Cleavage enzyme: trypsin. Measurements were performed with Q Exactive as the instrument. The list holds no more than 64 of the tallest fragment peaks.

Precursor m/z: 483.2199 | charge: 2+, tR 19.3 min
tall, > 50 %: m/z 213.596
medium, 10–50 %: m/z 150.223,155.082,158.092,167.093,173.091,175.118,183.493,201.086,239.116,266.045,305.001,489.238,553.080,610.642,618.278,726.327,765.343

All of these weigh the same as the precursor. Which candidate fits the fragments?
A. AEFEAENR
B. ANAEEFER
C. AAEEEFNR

The answer is A.

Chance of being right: 99%
Ions assigned: y1 = 175.118; y4 = 489.238; y5 = 618.278; y6 = 765.343; b2 = 201.086; y1-NH3 = 158.092; a2 = 173.091